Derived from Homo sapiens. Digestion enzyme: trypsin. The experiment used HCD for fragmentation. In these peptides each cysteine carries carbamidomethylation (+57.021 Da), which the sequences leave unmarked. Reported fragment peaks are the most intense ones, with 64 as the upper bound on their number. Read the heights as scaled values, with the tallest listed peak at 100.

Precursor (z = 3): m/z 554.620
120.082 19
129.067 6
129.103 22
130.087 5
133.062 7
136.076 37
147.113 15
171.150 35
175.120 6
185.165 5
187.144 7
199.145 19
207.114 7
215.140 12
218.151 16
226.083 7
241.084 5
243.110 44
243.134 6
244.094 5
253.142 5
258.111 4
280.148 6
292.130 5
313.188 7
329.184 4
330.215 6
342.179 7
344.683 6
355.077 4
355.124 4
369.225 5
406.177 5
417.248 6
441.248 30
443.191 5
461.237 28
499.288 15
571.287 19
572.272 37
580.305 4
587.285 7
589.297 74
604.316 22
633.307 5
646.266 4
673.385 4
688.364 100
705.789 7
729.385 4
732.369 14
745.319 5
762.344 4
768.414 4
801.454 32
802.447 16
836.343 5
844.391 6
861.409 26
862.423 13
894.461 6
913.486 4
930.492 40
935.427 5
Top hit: VVNQYQELVQNEAK
Probability: 0.90
PTMs: none
Chemical formula: C72H116N20O25
Share of listed intensity explained: 77%
Bond coverage: 11 of 13
Protein's organism: Homo sapiens
Precursor neutral mass: 1660.838 Da
Order taken from the database: N11-E12
Peak identities: y1-H2O at 129.103 | y1-NH3 at 130.087 | Imm-Y at 136.076 | y1 at 147.113 | a2 at 171.150 | b2 at 199.145 | internal EL-CO at 215.140 | y2 at 218.151 | internal NE-H2O at 226.083 | internal NQ at 243.110 | internal EL at 243.134 | internal NE at 244.094 | internal QE at 258.111 | internal QY at 292.130 | b3 at 313.188 | y3-H2O at 329.184 | internal VNQ at 342.179 | y6^2 at 344.683 | internal NQY at 406.177 | b4 at 441.248 | internal QNEA at 443.191 | y4 at 461.237 | y5-H2O at 571.287 | y5-NH3 at 572.272 | b5-NH3 at 587.285 | y5 at 589.297 | b5 at 604.316 | y6 at 688.364 | b6 at 732.369 | y7 at 801.454 | b7-NH3 at 844.391 | b7 at 861.409 | y8 at 930.492